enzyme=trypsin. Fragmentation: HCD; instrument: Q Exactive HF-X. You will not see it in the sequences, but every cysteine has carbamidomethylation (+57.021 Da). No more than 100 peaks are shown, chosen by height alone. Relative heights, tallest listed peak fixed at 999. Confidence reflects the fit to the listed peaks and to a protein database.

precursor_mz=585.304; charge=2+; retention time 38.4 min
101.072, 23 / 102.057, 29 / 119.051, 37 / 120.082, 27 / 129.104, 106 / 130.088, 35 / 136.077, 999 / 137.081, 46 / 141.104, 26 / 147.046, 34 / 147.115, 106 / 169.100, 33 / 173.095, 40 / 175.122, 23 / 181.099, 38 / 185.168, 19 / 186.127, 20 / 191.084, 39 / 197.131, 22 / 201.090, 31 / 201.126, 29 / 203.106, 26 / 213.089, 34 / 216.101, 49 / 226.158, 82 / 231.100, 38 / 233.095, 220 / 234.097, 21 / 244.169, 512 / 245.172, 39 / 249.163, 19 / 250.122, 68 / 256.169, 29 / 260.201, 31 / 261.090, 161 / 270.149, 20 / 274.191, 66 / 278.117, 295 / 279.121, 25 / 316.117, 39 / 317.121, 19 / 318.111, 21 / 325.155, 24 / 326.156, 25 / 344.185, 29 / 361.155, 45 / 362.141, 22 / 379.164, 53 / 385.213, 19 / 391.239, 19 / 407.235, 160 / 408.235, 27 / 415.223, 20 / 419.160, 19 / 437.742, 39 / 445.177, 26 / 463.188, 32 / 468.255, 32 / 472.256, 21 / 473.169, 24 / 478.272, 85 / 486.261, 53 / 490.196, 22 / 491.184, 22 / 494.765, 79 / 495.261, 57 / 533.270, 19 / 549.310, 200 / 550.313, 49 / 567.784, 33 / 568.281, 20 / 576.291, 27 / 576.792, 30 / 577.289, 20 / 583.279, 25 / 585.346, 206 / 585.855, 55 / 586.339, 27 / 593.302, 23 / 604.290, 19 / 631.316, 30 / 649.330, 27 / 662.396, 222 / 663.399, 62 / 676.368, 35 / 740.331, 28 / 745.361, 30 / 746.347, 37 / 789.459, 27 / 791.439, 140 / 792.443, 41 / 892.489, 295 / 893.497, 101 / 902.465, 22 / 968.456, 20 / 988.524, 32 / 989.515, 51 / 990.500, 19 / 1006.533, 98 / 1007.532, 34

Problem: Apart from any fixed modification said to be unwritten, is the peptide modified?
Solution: No.

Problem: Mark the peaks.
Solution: 147.115 = y1, 244.169 = y2, 407.235 = y3, 478.272 = y4, 549.310 = y5, 662.396 = y6, 791.439 = y7, 892.489 = y8, 1006.533 = y9, 278.117 = b2, 379.164 = b3, 129.104 = y1-18, 130.088 = y1-17, 226.158 = y2-18, 437.742 = y8-18^2+, 988.524 = y9-18, 989.515 = y9-17, 494.765 = y9-18^2+, 261.090 = b2-17, 361.155 = b3-18, 362.141 = b3-17, 490.196 = b4-18, 491.184 = b4-17, 745.361 = b7-18, 746.347 = b7-17, 250.122 = a2, 576.792 = precursor-17^2+, 203.106 = internal TE-28, 213.089 = internal TE-18, 216.101 = internal NT, 231.100 = internal TE, 256.169 = internal LAA, 344.185 = internal TEL, 385.213 = internal ELAA, 415.223 = internal TELA, 102.057 = immonium E, 136.077 = immonium Y, 137.081 = immonium Y isotope, 245.172 = y2 isotope, 279.121 = b2 isotope, 408.235 = y3 isotope, 550.313 = y5 isotope, 577.289 = precursor-17^2+ isotope, 663.399 = y6 isotope, 792.443 = y7 isotope, 893.497 = y8 isotope, 1007.532 = y9 isotope

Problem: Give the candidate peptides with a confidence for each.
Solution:
1. YNTELAAYPK	almost certain, 99%

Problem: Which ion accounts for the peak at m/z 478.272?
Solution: That's y4 at m/z 478.272, in other words the last 4 residues (AYPK), charge 1+.

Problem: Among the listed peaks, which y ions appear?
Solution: y1, y2, y3, y4, y5, y6, y7, y8 and y9.